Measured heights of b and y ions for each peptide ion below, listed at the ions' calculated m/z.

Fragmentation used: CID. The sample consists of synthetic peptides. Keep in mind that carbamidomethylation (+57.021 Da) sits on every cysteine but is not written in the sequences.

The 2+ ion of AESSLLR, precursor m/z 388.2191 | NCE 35
175.12; I=3 y(1)
201.09; I=51 b(2)
244.66; I=1 y(4)++
288.12; I=13 b(3)
288.18; I=13 y(5)++
288.20; I=13 y(2)
352.70; I=3 y(6)++
375.15; I=1 b(4)
401.29; I=5 y(3)
488.24; I=15 b(5)
488.32; I=15 y(4)
575.35; I=100 y(5)
601.32; I=2 b(6)
704.39; I=1 y(6)

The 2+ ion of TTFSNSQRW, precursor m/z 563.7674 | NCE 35
203.10; I=16 b(2)
205.10; I=10 y(1)
345.67; I=1 y(5)++
350.17; I=4 b(3)
361.20; I=26 y(2)
389.19; I=1 y(6)++
437.20; I=7 b(4)
461.72; I=8 b(8)++
462.72; I=100 y(7)++
489.26; I=17 y(3)
513.24; I=7 y(8)++
551.25; I=5 b(5)
576.29; I=27 y(4)
638.28; I=3 b(6)
690.33; I=28 y(5)
766.34; I=5 b(7)
777.36; I=54 y(6)
922.44; I=28 b(8)
924.43; I=70 y(7)
1025.48; I=1 y(8)

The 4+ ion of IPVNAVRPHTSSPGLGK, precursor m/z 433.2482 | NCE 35
147.11; I=1 y(1)
204.13; I=1 y(2)
211.14; I=1 b(2)
236.15; I=1 y(5)++
279.67; I=1 y(6)++
295.16; I=1 y(9)+++
310.21; I=1 b(3)
317.22; I=1 y(3)
323.18; I=1 y(7)++
328.86; I=1 b(9)+++
362.55; I=1 b(10)+++
373.71; I=2 y(8)++
374.24; I=2 y(4)
375.73; I=1 b(7)++
379.54; I=1 y(11)+++
391.56; I=1 b(11)+++
420.57; I=1 b(12)+++
424.26; I=9 b(4)
424.26; I=9 b(8)++
442.24; I=1 y(9)++
471.29; I=1 y(5)
474.26; I=1 y(14)+++
490.76; I=1 y(10)++
492.79; I=3 b(9)++
495.29; I=1 b(5)
507.28; I=11 y(15)+++
509.62; I=1 b(15)+++
528.63; I=1 b(16)+++
539.63; I=100 y(16)+++
543.31; I=1 b(10)++
558.32; I=2 y(6)
568.81; I=1 y(11)++
594.36; I=1 b(6)
618.35; I=1 y(12)++
630.35; I=1 b(12)++
645.36; I=1 y(7)
653.86; I=1 y(13)++
678.87; I=1 b(13)++
707.38; I=1 b(14)++
710.89; I=6 y(14)++
746.40; I=1 y(8)
750.46; I=1 b(7)
760.42; I=1 y(15)++
763.93; I=1 b(15)++
980.52; I=1 y(10)
984.57; I=1 b(9)

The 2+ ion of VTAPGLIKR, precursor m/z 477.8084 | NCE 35
175.12; I=7 y(1)
201.12; I=6 b(2)
265.19; I=1 y(4)++
272.16; I=1 b(3)
293.71; I=2 y(5)++
303.21; I=7 y(2)
342.23; I=73 y(6)++
369.21; I=5 b(4)
377.75; I=100 y(7)++
390.75; I=1 b(8)++
416.30; I=6 y(3)
426.23; I=2 b(5)
428.27; I=35 y(8)++
529.38; I=3 y(4)
539.32; I=2 b(6)
586.40; I=8 y(5)
652.40; I=3 b(7)
683.46; I=75 y(6)
754.49; I=25 y(7)
780.50; I=2 b(8)
855.54; I=3 y(8)

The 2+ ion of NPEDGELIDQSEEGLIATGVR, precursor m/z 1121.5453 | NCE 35
331.21; I=4 y(3)
341.15; I=2 b(3)
432.26; I=15 y(4)
456.17; I=7 b(4)
503.29; I=48 y(5)
513.19; I=2 b(5)
566.30; I=1 y(11)++
616.38; I=31 y(6)
630.33; I=1 y(12)++
642.24; I=16 b(6)
729.46; I=7 y(7)
744.39; I=1 y(14)++
755.32; I=28 b(7)
786.48; I=34 y(8)
865.45; I=1 y(16)++
868.40; I=34 b(8)
893.96; I=1 y(17)++
915.53; I=20 y(9)
951.48; I=4 y(18)++
983.43; I=19 b(9)
1016.00; I=7 y(19)++
1044.57; I=17 y(10)
1111.49; I=6 b(10)
1131.60; I=52 y(11)
1198.52; I=5 b(11)
1259.66; I=27 y(12)
1327.56; I=7 b(12)
1374.69; I=100 y(13)
1456.61; I=11 b(13)
1487.77; I=39 y(14)
1513.63; I=5 b(14)
1600.85; I=25 y(15)
1626.71; I=16 b(15)
1729.90; I=3 y(16)
1739.80; I=25 b(16)
1786.92; I=11 y(17)
1810.83; I=9 b(17)
1901.95; I=12 y(18)
1911.88; I=5 b(18)
1968.90; I=1 b(19)

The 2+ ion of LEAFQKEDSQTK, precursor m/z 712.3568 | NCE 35
243.13; I=11 b(2)
248.16; I=5 y(2)
314.17; I=11 b(3)
354.16; I=1 y(6)++
359.20; I=2 b(6)++
376.22; I=1 y(3)
418.21; I=1 y(7)++
423.72; I=1 b(7)++
461.24; I=4 b(4)
463.25; I=39 y(4)
481.23; I=1 b(8)++
482.24; I=2 y(8)++
524.75; I=1 b(9)++
555.77; I=14 y(9)++
578.28; I=14 y(5)
588.78; I=1 b(10)++
589.30; I=5 b(5)
591.29; I=100 y(10)++
639.30; I=2 b(11)++
655.81; I=15 y(11)++
707.32; I=2 y(6)
717.39; I=1 b(6)
835.42; I=33 y(7)
846.44; I=6 b(7)
961.46; I=32 b(8)
963.47; I=17 y(8)
1048.49; I=2 b(9)
1110.54; I=10 y(9)
1176.55; I=5 b(10)
1181.58; I=11 y(10)
1277.60; I=4 b(11)
1310.62; I=1 y(11)

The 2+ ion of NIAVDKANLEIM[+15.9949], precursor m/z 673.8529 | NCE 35
228.13; I=31 b(2)
279.14; I=69 y(2)
299.17; I=33 b(3)
321.18; I=1 b(6)++
398.24; I=21 b(4)
408.18; I=27 y(3)
417.72; I=1 y(7)++
470.27; I=4 b(9)++
475.24; I=1 y(8)++
513.27; I=7 b(5)
521.26; I=37 y(4)
534.79; I=23 b(10)++
560.29; I=12 y(10)++
591.33; I=33 b(11)++
635.31; I=25 y(5)
641.36; I=27 b(6)
706.34; I=12 y(6)
712.40; I=24 b(7)
826.44; I=33 b(8)
834.44; I=9 y(7)
939.53; I=100 b(9)
949.47; I=52 y(8)
1048.53; I=41 y(9)
1068.57; I=97 b(10)
1119.57; I=83 y(10)
1181.65; I=88 b(11)

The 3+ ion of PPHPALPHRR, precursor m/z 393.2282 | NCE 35
166.11; I=5 y(2)++
175.12; I=15 y(1)
195.11; I=18 b(2)
215.12; I=3 b(4)++
250.63; I=2 b(5)++
283.17; I=20 y(4)++
307.18; I=4 b(6)++
331.22; I=2 y(2)
332.17; I=8 b(3)
339.71; I=3 y(5)++
355.70; I=8 b(7)++
375.23; I=69 y(6)++
423.76; I=91 y(7)++
424.23; I=78 b(8)++
429.22; I=2 b(4)
468.28; I=10 y(3)
492.29; I=78 y(8)++
500.26; I=4 b(5)
502.28; I=17 b(9)++
540.81; I=100 y(9)++
565.33; I=2 y(4)
613.35; I=4 b(6)
678.42; I=3 y(5)
710.40; I=1 b(7)
749.45; I=1 y(6)
846.51; I=1 y(7)
847.46; I=1 b(8)

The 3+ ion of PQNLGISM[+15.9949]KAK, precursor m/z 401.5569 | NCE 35
147.11; I=6 y(1)
218.15; I=7 y(2)
226.12; I=15 b(2)
247.14; I=3 y(4)++
290.66; I=58 y(5)++
340.16; I=22 b(3)
346.24; I=11 y(3)
347.20; I=21 y(6)++
375.71; I=9 y(7)++
432.25; I=4 y(8)++
453.25; I=16 b(4)
489.28; I=48 y(9)++
493.26; I=65 b(9)++
493.28; I=65 y(4)
510.27; I=75 b(5)
528.78; I=12 b(10)++
553.31; I=21 y(10)++
580.31; I=100 y(5)
623.35; I=22 b(6)
693.40; I=10 y(6)
710.38; I=1 b(7)
750.42; I=8 y(7)
857.42; I=1 b(8)
863.50; I=1 y(8)
977.54; I=1 y(9)
985.51; I=1 b(9)

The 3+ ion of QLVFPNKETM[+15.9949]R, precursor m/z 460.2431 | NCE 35
175.12; I=1 y(1)
212.10; I=1 y(3)++
242.15; I=2 b(2)
276.63; I=2 y(4)++
322.15; I=1 y(2)
341.22; I=2 b(3)
414.24; I=1 b(7)++
423.20; I=5 y(3)
446.22; I=100 y(7)++
488.29; I=1 b(4)
519.76; I=44 y(8)++
529.29; I=1 b(9)++
552.24; I=4 y(4)
569.29; I=20 y(9)++
602.81; I=1 b(10)++
625.83; I=2 y(10)++
680.34; I=1 y(5)
699.38; I=1 b(6)
794.38; I=1 y(6)
827.48; I=1 b(7)

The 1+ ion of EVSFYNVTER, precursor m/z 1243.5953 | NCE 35
405.21; I=3 y(3)
463.22; I=2 b(4)
504.28; I=7 y(4)
618.32; I=6 y(5)
626.28; I=3 b(5)
740.33; I=5 b(6)
781.38; I=12 y(6)
839.39; I=7 b(7)
928.45; I=17 y(7)
940.44; I=3 b(8)
1015.48; I=14 y(8)
1069.48; I=2 b(9)
1114.55; I=100 y(9)